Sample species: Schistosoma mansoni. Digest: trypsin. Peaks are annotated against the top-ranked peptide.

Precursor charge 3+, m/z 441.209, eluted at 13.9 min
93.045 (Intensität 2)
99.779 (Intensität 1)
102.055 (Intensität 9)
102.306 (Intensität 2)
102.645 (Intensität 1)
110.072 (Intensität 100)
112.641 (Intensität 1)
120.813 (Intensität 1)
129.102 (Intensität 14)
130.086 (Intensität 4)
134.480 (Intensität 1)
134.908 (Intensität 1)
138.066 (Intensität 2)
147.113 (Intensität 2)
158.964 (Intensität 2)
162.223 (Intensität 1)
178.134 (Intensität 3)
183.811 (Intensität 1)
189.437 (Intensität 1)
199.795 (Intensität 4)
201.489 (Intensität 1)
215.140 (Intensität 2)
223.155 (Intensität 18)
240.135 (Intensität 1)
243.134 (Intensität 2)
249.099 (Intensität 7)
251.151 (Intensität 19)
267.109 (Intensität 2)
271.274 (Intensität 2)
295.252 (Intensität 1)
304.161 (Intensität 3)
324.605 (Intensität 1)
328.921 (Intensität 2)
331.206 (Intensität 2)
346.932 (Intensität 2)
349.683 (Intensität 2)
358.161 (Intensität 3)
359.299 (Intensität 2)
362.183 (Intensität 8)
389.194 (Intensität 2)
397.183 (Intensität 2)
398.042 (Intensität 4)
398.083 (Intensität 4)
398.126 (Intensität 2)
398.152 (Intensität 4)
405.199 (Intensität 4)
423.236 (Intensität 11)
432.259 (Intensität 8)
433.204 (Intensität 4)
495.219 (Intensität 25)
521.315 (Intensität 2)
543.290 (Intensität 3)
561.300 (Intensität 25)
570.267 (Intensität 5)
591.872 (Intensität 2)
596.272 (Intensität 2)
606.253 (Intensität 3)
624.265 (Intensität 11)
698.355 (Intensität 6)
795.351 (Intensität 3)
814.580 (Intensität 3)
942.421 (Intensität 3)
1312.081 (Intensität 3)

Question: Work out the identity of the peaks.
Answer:
ion	m/z
y1	147.113
y3	432.259
y4	561.300
y5	698.355
y5 2+	349.683
y7	942.421
b2	251.151
b4	495.219
b5	624.265
y1-H2O	129.102
y1-NH3	130.086
y4-H2O	543.290
y6-H2O 2+	405.199
b3-H2O	362.183
b5-H2O	606.253
a2	223.155
a5	596.272
LE-CO internal	215.140
LE internal	243.134
EH-H2O internal	249.099
EH internal	267.109
LED internal	358.161
E immonium	102.055
H immonium	110.072

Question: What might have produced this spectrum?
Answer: HLEDEHEREK (confidence 99%)